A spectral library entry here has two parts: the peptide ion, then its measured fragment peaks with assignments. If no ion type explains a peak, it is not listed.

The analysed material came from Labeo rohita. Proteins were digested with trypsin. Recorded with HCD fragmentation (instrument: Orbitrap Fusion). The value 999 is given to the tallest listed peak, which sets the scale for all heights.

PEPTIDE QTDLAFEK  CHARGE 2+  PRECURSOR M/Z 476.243
101.070	172	a1
102.054	110	immonium E
120.080	334	immonium F
129.101	501	y1-H2O
130.085	355	y1-NH3
147.112	686	y1
157.133	42	int. LA-CO
185.127	42	int. LA
191.117	123	int. AF-CO
201.122	177	int. DL-CO
202.118	72	a2
212.102	167	b2-H2O
213.086	140	b2-NH3
217.081	41	int. TD
219.112	135	int. AF
229.117	101	int. DL
230.112	81	b2
249.122	87	int. FE-CO
258.143	511	y2-H2O
276.154	441	y2
277.117	119	int. FE
300.154	137	int. DLA
327.128	180	b3-H2O
328.114	116	b3-NH3
330.164	37	int. TDL
348.156	67	int. AFE
401.201	45	int. TDLA
423.222	550	y3
440.212	214	b4-H2O
441.199	199	b4-NH3
447.222	35	int. DLAF
467.235	745	parent-H2O++
494.258	999	y4
511.249	500	b5-H2O
607.342	320	y5
658.315	241	b6-H2O
704.358	53	y6-H2O
705.348	34	y6-NH3
722.368	426	y6
787.358	142	b7-H2O
823.417	141	y7
Estimated probability: 0.99

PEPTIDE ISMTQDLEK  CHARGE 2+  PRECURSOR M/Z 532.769
101.070	92	immonium Q
102.054	71	immonium E
104.052	158	immonium M
129.101	485	y1-H2O
130.085	138	y1-NH3
147.112	267	y1
173.127	360	a2
183.111	75	b2-H2O
201.122	316	b2
258.143	98	y2-H2O
345.137	74	int. TQD
389.239	141	y3
433.215	46	b4
467.223	76	y8-H2O++
476.178	70	int. MTQD
504.264	152	y4
615.298	66	y5-NH3
632.321	138	y5
733.371	529	y6
864.413	472	y7
933.436	164	y8-H2O
951.444	999	y8
Estimated probability: 0.99

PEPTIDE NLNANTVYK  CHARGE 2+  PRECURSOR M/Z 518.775
129.101	125	y1-H2O
130.085	73	y1-NH3
136.075	99	immonium Y
147.112	132	y1
200.138	999	a2
211.107	59	b2-NH3
228.133	200	b2
269.125	20	int. ANT-H2O
287.132	23	int. ANT
292.165	31	y2-H2O
310.174	213	y2
315.163	25	int. NTV
325.148	35	b3-NH3
342.175	30	b3
386.200	16	int. ANTV
401.176	90	int. NANT
409.242	67	y3
624.331	88	y5
695.369	202	y6
791.400	33	y7-H2O
792.384	83	y7-NH3
809.409	671	y7
922.492	35	y8
Estimated probability: 0.99